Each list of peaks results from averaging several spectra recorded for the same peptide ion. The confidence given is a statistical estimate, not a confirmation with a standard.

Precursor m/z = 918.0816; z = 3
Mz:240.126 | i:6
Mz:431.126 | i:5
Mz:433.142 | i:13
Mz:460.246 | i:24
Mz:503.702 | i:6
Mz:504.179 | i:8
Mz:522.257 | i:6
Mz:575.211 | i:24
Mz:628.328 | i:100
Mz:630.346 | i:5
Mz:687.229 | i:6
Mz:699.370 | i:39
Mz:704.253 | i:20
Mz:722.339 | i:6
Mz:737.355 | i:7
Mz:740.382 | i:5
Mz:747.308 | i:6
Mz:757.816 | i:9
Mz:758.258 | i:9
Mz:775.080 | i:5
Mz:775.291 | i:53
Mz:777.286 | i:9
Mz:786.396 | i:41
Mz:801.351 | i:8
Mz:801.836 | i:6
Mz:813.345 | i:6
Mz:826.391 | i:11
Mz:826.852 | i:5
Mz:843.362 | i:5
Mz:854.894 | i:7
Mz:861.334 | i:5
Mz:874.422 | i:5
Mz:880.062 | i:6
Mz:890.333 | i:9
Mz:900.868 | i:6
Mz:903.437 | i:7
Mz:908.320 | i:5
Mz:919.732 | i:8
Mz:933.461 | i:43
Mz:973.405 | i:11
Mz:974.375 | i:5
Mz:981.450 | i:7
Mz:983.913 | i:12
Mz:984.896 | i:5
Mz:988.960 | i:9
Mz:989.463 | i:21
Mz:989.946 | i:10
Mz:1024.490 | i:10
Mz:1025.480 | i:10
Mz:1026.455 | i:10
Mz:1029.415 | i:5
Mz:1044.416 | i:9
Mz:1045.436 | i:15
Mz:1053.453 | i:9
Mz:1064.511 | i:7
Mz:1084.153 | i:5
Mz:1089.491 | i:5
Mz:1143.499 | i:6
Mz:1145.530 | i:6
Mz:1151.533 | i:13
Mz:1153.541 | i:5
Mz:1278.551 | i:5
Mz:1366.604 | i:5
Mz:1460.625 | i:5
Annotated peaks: {"int. APA": 240.126, "b4": 433.142, "y4": 460.246, "b5": 504.179, "b6": 575.211, "y6": 628.328, "b7-NH3": 687.229, "y7": 699.370, "b7": 704.253, "b8-NH3": 758.258, "b8": 775.291, "y8": 786.396, "y16^2": 854.894, "y26^3": 880.062, "y9": 933.461, "b10": 973.405, "y19^2": 989.463, "b11": 1044.416, "y10": 1064.511, "y21^2": 1089.491, "b12": 1143.499, "y11": 1151.533, "y13": 1366.604}
ID: NC(cam)SAAAEAPTAVN(deam)QQSSMFSAPAPSTR
Estimated confidence: fair
Other possibilities: NC(cam)SAAAEAPTAVNQ(deam)QSSMFSAPAPSTR (speculative); NC(cam)SAAAEAPTAVNQQ(deam)SSMFSAPAPSTR (speculative)
Same sequence; the site is what is uncertain.

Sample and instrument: Source organism: Zea mays. Fragmentation was done with CID.